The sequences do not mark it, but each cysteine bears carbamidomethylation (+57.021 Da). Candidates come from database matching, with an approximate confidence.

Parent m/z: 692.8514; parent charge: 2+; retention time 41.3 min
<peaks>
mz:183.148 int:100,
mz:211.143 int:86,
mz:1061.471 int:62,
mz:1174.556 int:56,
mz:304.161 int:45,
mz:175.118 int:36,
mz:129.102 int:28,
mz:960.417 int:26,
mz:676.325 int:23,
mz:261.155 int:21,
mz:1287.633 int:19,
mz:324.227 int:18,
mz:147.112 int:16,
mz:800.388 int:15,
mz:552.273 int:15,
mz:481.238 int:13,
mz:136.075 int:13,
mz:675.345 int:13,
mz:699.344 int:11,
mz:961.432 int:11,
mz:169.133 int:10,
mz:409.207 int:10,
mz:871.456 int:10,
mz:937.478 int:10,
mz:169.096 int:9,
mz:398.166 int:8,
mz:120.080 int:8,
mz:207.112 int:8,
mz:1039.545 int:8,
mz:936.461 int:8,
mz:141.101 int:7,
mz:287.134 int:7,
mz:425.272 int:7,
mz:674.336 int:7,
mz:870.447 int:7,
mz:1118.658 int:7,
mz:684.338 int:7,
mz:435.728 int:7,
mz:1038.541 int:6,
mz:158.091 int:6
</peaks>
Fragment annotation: Imm-F 120.08 | y(1)-H2O 129.10 | Imm-Y 136.08 | y(1) 147.11 | a(2) 183.15 | b(2) 211.14 | y(2) 261.16 | b(3) 324.23 | b(4) 425.27 | y(4) 481.24 | y(5) 552.27 | precursor-NH3++ 684.34 | y(6) 699.34 | y(7) 800.39 | y(8) 960.42 | y(9) 1061.47 | y(10) 1174.56 | y(11) 1287.63
Best hit: PLLTCTFAGYNK [confident]
PTMs: only the fixed ones
Monoisotopic mass: 1383.6857 Da
Backbone bonds with an ion: 10 of 11
From protein: Mitotic checkpoint protein bub-3 (bub-3, Q9XWH0)
Position in protein: 71-82
Precursor neutral mass: 1383.688 Da

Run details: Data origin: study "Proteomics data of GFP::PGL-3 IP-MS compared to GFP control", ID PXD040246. The material is from Caenorhabditis elegans. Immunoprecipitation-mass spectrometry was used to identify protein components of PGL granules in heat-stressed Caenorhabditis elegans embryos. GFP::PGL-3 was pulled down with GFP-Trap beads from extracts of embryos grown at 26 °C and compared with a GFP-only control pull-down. Sample conditions: material: embryos; treatment: heat stress (26 °C); extract: GFP-Trap immunoprecipitation. Digestion protease: trypsin. The peptide ions were fragmented by HCD; the mass spectrometer was Orbitrap Exploris 480.